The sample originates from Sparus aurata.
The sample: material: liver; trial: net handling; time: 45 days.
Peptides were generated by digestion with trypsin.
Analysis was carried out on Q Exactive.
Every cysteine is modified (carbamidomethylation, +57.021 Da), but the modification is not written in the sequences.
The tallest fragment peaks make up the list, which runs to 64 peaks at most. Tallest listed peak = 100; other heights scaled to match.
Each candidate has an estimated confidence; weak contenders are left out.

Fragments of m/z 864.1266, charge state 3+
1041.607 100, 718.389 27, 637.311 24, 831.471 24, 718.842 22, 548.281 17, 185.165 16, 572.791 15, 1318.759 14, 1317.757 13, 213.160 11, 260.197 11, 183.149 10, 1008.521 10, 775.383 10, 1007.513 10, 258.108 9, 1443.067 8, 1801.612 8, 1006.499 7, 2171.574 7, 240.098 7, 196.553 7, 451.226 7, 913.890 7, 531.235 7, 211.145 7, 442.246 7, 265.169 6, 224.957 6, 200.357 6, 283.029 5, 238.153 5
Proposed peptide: VIVHDDTLNHEYLPILGLPEFR (confidence 90%)
Modified residues: none; Elemental formula: C120H184N30O34; Bond coverage: 10 of 21; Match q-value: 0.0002; Source protein: Aspartate aminotransferase (GOT1, A0A671W439); Residues: 57-78; Taxon: Sparus aurata; Measured neutral mass: 2589.358 Da; Order not shown by the fragments: V1-I2, V3-N9, P14-I15, G17-L18, E20-R22
Annotation:
1041.607 100 y9, 718.389 27 y6, 637.311 24 b11²⁺, 831.471 24 y7, 718.842 22 b12²⁺, 548.281 17 y4, 185.165 16 a2, 572.791 15 b10²⁺, 1318.759 14 y11 M+1, 1317.757 13 y11, 213.160 11 b2, 260.197 11 ?, 183.149 10 int(LP-CO), 1008.521 10 b9 M+1, 775.383 10 b13²⁺, 1007.513 10 b9, 258.108 9 ?, 1443.067 8 ?, 1801.612 8 ?, 1006.499 7 ?, 2171.574 7 ?, 240.098 7 ?, 196.553 7 ?, 451.226 7 y3, 913.890 7 ?, 531.235 7 ?, 211.145 7 int(LP), 442.246 7 ?, 265.169 6 ?, 224.957 6 ?, 200.357 6 ?, 283.029 5 ?, 238.153 5 ?